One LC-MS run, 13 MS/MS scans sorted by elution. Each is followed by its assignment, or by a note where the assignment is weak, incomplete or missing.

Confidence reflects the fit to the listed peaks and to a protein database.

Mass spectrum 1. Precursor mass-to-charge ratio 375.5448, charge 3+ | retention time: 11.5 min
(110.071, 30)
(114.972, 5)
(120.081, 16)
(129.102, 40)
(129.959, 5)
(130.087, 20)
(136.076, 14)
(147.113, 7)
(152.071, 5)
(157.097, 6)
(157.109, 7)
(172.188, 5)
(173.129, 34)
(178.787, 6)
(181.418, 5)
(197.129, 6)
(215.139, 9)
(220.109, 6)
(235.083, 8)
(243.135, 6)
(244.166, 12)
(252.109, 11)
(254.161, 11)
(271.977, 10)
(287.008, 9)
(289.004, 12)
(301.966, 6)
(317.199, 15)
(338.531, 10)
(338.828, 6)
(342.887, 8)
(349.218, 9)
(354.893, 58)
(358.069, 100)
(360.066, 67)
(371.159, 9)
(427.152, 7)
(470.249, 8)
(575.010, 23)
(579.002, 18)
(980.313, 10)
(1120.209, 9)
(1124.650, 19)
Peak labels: -
Putative IDs: not identified

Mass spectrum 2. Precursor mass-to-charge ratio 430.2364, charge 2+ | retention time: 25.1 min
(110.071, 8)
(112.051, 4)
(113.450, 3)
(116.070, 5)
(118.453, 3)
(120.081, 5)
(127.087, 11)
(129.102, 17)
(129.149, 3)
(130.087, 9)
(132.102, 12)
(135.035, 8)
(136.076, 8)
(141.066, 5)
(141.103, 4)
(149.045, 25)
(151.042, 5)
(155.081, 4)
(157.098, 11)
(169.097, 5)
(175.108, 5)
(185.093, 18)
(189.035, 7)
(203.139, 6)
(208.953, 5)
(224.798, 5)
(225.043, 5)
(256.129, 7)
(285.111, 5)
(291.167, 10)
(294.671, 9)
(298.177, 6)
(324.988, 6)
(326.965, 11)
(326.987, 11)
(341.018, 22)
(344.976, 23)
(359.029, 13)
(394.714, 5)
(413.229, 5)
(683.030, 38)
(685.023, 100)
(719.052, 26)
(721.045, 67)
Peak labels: -
Putative IDs: unidentified

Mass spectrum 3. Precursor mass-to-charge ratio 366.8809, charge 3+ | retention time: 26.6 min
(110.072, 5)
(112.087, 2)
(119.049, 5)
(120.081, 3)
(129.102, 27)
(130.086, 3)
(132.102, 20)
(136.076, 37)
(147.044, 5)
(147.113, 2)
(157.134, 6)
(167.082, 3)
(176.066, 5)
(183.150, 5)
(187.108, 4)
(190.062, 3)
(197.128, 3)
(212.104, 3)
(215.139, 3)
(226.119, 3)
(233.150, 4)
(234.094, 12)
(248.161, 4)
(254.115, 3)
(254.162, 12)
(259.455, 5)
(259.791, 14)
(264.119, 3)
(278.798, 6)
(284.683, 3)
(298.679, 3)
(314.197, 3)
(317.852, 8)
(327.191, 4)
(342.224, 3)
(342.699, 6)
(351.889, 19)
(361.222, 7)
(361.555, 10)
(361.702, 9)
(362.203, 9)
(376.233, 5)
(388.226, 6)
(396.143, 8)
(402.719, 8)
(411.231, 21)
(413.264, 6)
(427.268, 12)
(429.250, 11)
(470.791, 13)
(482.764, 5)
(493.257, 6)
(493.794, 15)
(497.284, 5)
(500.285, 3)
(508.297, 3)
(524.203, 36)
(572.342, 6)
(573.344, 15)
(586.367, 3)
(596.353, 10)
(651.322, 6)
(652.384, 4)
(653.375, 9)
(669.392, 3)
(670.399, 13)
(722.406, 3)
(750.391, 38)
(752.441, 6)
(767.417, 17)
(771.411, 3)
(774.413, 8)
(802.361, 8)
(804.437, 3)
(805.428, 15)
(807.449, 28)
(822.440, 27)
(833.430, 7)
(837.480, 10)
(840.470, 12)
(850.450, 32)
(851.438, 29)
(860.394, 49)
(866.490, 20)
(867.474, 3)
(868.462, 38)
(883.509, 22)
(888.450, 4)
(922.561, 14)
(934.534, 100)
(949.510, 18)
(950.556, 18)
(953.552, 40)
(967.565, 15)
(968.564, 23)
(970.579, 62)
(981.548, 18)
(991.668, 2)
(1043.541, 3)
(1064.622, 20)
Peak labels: y1+ +L 132.10, y2+ +T 233.15, y11++ 500.29, b2+ +VP 197.13, b6+ 596.35, b6++ 298.68, b7+ +G 653.38, b7++ 327.19, b10+ +GVG 866.49, y2-H2O+ 215.14, y11-H2O+ 981.55, imm R-NH3 112.09
Putative IDs:
- VPRTAAGGVGTL - probable, 90%
Another precursor seems to contribute: ALKNPPINTK (3+), giving y1+ 147.11, y2+ 248.16, y3+ 362.20, b4+ 427.27, y5+ 572.34, y6+ 669.39

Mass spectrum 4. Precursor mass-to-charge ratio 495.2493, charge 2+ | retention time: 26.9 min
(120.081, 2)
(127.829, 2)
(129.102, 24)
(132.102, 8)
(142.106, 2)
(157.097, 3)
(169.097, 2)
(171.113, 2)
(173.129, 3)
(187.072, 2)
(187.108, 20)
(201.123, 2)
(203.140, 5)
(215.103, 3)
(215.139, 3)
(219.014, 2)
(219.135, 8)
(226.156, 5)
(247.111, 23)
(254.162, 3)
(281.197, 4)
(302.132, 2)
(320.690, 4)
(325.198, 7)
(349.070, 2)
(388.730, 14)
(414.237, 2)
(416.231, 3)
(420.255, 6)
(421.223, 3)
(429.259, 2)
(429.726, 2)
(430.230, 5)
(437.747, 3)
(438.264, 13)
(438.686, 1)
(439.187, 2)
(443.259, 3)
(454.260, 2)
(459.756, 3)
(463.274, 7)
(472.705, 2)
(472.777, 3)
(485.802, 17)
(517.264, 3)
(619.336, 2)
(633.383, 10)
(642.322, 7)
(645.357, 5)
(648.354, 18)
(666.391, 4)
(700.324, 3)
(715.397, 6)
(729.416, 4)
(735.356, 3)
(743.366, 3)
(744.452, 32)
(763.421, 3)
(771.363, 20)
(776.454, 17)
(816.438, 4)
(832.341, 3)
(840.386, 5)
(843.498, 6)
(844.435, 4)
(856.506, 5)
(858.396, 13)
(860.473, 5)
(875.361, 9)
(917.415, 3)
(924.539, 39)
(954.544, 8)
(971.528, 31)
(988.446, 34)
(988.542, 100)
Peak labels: y1+ +L 132.10, y2+ +S 219.14, b2+ +AP 169.10, b3+ +R 325.20, b6+ +STE 642.32, b7+ +E 771.36, b8+ +S 858.40, y2-H2O+ 201.12, b8-H2O+ 840.39, a7+ 743.37
Putative IDs:
- APRSTEESL - favoured, 80%

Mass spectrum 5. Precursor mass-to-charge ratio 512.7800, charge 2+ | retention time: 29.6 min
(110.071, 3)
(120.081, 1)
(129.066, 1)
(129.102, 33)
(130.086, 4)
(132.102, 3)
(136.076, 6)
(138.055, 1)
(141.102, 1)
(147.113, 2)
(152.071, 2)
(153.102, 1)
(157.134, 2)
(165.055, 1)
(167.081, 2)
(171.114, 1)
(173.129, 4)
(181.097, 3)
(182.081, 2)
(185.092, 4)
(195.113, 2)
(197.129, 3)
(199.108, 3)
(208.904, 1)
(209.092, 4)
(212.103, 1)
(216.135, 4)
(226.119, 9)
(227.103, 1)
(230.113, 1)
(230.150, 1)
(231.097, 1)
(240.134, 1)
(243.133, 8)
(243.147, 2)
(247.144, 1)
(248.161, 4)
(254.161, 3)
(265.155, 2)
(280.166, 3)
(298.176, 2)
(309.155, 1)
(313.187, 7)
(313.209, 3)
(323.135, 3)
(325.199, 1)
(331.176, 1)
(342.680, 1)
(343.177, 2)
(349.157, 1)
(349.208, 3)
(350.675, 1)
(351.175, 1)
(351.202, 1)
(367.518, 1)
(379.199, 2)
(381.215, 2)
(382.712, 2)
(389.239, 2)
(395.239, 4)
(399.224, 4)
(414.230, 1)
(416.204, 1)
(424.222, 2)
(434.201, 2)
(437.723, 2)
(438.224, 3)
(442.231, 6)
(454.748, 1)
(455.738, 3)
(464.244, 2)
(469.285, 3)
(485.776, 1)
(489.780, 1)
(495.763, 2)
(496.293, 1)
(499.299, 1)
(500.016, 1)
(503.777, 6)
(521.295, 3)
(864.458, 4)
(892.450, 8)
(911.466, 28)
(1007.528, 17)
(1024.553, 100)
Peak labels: -
Putative IDs: no reliable match

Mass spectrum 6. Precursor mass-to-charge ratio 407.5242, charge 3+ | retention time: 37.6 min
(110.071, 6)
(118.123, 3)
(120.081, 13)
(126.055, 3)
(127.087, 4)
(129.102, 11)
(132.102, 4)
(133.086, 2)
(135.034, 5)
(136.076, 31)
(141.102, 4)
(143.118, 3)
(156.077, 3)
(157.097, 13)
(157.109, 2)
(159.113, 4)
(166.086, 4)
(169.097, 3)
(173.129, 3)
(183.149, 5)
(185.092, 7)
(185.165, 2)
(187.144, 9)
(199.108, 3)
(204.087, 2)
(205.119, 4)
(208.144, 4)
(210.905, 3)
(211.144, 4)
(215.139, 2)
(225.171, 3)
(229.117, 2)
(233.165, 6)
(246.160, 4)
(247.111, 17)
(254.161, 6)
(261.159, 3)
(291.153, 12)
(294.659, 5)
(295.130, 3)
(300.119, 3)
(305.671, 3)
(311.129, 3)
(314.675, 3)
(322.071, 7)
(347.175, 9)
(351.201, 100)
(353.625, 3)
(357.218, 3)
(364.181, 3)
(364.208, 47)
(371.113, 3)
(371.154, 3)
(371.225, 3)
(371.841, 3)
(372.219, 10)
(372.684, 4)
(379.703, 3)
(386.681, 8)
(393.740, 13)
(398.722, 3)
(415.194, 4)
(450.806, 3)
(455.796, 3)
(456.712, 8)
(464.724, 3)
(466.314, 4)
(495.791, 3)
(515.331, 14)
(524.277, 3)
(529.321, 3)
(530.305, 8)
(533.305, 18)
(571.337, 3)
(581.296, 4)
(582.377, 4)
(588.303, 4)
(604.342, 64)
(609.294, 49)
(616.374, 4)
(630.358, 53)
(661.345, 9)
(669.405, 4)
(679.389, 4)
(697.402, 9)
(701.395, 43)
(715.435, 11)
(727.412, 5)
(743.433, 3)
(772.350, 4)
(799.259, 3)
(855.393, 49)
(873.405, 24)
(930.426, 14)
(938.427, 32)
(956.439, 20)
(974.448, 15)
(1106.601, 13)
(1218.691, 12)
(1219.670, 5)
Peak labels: y2+ +PM 247.11, b2+ +RP 254.16, b5+ +MSH 609.29, b6+ +Y 772.35, b6++ 386.68, b7+ +T 873.41, b8+ +T 974.45, b7-H2O+ 855.39, b8-H2O+ 956.44, a5+ 581.30, imm H 110.07, imm Y 136.08
Putative IDs:
- RPMSHYTTPM - probable, 90%

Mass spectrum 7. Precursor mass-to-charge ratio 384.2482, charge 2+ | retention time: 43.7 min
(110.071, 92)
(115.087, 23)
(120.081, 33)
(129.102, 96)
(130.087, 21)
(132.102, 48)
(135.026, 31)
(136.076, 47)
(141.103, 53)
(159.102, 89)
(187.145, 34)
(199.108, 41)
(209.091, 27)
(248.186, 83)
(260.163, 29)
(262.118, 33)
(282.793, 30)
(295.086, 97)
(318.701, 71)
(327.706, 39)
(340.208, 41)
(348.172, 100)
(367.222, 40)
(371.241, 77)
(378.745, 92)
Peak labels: -
Putative IDs: unidentified

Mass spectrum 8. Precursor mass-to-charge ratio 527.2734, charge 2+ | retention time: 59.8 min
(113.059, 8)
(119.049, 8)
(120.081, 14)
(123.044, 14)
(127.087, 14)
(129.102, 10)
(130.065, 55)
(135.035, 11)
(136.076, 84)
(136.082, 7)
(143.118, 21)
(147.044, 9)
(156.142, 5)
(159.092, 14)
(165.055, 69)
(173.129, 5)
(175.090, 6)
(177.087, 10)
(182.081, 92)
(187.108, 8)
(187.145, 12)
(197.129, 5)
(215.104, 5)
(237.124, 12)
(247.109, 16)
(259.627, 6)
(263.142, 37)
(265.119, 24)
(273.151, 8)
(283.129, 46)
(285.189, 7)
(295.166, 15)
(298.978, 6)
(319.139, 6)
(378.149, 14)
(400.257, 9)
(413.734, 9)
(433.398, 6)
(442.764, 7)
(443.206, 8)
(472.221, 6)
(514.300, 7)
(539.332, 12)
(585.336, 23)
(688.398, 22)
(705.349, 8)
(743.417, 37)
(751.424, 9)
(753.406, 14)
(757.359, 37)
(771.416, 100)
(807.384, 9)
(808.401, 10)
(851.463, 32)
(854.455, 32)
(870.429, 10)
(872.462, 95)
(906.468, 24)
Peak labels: y1+ +Y 182.08, y2+ +T 283.13, b4+ 400.26, b6+ +GG 514.30, b7+ +A 585.34, b8+ +W 771.42, b9+ +T 872.46, y2-H2O+ 265.12, b8-H2O+ 753.41, b9-H2O+ 854.46, a8+ 743.42, imm Y 136.08, imm W 159.09
Putative IDs:
- KTVAGGAWTY - probable, 95%

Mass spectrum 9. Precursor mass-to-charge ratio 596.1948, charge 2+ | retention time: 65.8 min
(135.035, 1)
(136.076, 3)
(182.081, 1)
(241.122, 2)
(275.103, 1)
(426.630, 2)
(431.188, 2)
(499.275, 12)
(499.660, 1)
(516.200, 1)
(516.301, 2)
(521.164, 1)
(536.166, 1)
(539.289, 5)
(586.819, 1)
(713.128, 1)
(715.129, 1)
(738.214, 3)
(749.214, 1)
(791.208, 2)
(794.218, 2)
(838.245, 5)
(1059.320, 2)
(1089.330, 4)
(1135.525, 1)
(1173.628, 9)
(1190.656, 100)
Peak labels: -
Putative IDs: no reliable match

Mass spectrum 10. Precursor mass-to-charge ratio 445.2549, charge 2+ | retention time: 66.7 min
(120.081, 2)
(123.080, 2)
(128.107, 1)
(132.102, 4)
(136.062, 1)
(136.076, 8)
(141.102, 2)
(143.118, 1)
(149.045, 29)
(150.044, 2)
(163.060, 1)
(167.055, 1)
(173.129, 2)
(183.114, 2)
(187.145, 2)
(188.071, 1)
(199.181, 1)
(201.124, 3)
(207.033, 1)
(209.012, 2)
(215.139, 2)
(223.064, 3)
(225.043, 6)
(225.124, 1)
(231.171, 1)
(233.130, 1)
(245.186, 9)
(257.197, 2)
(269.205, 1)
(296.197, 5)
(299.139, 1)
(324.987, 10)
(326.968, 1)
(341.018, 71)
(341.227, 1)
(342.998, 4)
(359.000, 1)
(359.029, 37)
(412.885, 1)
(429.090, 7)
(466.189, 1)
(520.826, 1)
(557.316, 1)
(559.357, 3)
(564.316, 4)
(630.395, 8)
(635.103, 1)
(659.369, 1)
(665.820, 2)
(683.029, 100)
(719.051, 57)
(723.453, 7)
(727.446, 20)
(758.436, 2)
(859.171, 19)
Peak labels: -
Putative IDs: no reliable match

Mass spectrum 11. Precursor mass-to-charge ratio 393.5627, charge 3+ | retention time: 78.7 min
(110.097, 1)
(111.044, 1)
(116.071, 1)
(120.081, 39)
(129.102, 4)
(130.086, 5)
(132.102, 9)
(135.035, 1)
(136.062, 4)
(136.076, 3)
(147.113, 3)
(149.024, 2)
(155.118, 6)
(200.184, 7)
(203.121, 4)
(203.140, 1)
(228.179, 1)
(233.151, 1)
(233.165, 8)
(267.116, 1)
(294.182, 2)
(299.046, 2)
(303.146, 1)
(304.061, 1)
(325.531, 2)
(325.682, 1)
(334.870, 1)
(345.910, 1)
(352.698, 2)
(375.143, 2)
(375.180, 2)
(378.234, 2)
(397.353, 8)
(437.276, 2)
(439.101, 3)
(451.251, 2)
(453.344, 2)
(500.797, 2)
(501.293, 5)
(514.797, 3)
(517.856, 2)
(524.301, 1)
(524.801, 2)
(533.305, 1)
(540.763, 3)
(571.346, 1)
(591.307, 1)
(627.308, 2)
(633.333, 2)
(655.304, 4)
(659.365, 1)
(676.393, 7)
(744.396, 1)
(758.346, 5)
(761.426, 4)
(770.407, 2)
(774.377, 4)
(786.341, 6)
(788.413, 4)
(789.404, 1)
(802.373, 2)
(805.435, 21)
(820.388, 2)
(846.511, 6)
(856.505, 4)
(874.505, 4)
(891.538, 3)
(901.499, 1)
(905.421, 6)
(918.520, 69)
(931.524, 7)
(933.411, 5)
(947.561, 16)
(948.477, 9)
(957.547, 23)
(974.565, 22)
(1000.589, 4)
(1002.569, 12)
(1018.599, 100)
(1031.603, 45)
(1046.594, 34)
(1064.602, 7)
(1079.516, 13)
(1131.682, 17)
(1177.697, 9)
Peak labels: -
Putative IDs: no peptide assigned

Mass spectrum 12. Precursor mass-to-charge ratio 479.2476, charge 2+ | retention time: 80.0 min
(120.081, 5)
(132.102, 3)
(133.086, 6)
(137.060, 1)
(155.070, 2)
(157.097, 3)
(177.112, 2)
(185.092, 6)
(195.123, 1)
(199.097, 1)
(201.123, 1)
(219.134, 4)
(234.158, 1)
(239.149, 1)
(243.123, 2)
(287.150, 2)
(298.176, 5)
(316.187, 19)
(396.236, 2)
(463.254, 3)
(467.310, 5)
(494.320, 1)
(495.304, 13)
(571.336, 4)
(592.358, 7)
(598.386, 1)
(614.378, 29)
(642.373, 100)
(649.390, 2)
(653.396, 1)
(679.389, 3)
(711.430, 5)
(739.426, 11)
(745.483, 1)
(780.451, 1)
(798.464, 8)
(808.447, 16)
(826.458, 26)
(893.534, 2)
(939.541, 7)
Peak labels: -
Putative IDs: unidentified
Seems to contain ions of: APRAVFPSI (2+), giving y1+ 132.10, y2+ 219.13, y3+ 316.19, b4+ 396.24, y4+ 463.25, b5+ 495.30, b6+ 642.37, b7+ 739.43, b8+ 826.46

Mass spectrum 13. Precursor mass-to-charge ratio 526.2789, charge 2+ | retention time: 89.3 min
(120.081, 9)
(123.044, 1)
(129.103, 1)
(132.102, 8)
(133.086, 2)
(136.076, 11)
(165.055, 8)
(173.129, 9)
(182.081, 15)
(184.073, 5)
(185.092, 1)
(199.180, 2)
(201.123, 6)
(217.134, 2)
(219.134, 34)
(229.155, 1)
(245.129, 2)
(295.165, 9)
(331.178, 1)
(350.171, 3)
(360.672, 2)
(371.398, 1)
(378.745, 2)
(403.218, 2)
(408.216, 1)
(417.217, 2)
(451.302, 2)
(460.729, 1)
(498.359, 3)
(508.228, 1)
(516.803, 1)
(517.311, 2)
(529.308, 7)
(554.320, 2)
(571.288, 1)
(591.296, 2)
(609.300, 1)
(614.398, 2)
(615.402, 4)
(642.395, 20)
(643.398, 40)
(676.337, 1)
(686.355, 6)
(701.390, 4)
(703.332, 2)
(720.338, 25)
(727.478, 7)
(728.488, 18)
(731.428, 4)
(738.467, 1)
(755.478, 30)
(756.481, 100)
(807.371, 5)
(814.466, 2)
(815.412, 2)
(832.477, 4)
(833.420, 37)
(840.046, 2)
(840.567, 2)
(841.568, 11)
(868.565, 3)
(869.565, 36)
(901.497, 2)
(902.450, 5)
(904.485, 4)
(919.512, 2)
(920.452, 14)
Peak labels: y1+ +L 132.10, y2+ +S 219.13, y8+ 904.49, b2+ +FP 245.13, b5+ +KSM 591.30, b6+ +E 720.34, b6++ 360.67, b7+ +I 833.42, b7++ 417.22, b8+ +S 920.45, b8++ 460.73, y2-H2O+ 201.12, b7-H2O+ 815.41, b7-H2O++ 408.22, b8-H2O+ 902.45, a2+ 217.13, int PKSMEI 686.36, imm F 120.08
Putative IDs:
- FPKSMEISL - probable, 90%
Another precursor seems to contribute: RIASTLLLY (2+), giving y1+ 182.08, y2+ 295.17, b5+ 529.31, b6+ 642.40, b7+ 755.48, b8+ 868.57

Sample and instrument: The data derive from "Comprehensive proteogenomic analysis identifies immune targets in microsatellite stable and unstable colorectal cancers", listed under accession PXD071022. Species: Homo sapiens. The sample: material: primary tumor tissue (colon); clinical group: colorectal adenocarcinoma; extract: HLA class I peptides (W6/32 immunoprecipitation). Digestion enzyme: none used. Tandem mass spectra were obtained on Orbitrap Ascend.